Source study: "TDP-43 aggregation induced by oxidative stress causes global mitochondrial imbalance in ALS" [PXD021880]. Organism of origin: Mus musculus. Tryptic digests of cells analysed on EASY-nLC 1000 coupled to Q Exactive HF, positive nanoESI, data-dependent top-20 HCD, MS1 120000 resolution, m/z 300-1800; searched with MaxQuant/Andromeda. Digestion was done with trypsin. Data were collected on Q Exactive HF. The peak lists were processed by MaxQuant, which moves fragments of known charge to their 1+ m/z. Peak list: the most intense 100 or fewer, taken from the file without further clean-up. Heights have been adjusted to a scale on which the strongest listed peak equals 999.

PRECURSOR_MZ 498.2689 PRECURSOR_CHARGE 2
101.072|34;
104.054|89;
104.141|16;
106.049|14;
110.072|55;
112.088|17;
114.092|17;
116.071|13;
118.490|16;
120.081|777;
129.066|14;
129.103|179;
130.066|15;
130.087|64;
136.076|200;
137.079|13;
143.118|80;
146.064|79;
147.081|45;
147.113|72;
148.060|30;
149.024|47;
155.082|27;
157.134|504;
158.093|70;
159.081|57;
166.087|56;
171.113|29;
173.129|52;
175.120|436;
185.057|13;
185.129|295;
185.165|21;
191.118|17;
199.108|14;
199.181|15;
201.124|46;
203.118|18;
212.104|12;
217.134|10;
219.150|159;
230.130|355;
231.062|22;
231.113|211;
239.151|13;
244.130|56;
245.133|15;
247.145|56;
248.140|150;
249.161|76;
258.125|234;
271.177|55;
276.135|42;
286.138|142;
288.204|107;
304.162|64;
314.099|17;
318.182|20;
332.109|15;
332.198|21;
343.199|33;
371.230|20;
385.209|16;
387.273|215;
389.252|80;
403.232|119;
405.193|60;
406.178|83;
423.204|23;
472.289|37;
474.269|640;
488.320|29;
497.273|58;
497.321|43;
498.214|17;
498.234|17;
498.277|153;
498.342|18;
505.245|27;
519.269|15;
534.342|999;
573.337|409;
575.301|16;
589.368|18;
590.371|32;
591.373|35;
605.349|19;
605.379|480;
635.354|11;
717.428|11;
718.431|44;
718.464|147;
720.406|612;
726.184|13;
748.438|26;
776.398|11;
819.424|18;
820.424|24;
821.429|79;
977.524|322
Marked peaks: 175.120: y1 +R | 304.162: y2 +E | 403.232: y3 +V | 474.269: y4 +A | 573.337: y5 +V | 720.406: y6 +F | 276.135: b2 +QF | 423.204: b3 +F | 821.429: b7 | 158.093: y1-NH3 | 258.125: b2-H2O | 405.193: b3-H2O | 406.178: b3-NH3 | 505.245: b4-NH3 | 575.301: b5-H2O | 101.072: a1 | 248.140: a2 | 318.182: internal-FVA | 112.088: immonium R-NH3 | 120.081: immonium F
Peptide call: QFFVAVER, 99%
PTMs: none | Calculated monoisotopic mass: 994.5236 Da | Precursor error: -0.4 ppm | Share of listed intensity explained: 37% | Order not fixed by the main ion series: Q1-F2